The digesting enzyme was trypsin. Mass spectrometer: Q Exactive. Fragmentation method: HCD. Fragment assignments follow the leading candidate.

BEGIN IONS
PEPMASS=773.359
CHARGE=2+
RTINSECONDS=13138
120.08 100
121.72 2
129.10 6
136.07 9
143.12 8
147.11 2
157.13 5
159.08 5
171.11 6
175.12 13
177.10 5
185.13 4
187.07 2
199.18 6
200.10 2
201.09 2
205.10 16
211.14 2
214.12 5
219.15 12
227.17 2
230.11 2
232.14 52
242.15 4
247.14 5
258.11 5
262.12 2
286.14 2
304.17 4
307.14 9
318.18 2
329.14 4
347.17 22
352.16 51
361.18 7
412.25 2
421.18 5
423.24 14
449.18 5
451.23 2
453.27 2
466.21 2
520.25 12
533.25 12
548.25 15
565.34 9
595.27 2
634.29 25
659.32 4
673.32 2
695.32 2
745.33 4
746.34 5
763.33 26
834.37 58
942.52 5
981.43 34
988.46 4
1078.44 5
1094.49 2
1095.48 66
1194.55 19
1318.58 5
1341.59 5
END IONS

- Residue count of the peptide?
  Its length is 13 residues.

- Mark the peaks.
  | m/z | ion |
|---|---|
| 175.12 | y1 +R |
| 232.14 | y2 +G |
| 347.17 | y3 +N[Deamidated] |
| 533.25 | y4 +W |
| 634.29 | y5 +T |
| 763.33 | y6 +E |
| 834.37 | y7 +A |
| 981.43 | y8 +F |
| 1095.48 | y9 +N |
| 548.25 | y9^2 |
| 1194.55 | y10 +V |
| 205.10 | b2 +FG |
| 352.16 | b3 +F |
| 451.23 | b4 +V |
| 745.33 | y6-18 |
| 695.32 | b6-17 |
| 177.10 | a2 |
| 423.24 | a4 |
| 201.09 | internal AE |
| 214.12 | internal VN |
| 219.15 | internal FV-28 |
| 247.14 | internal FV |
| 262.12 | internal NF |
| 304.17 | internal GFV |
| 361.18 | internal FVN |
| 120.08 | imm. F |

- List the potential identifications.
  #1 FGFVNFAETWN[Deamidated]GR, probability 0.99

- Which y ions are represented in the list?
  y1, y2, y3, y4, y5, y6, y7, y8, y9 and y10.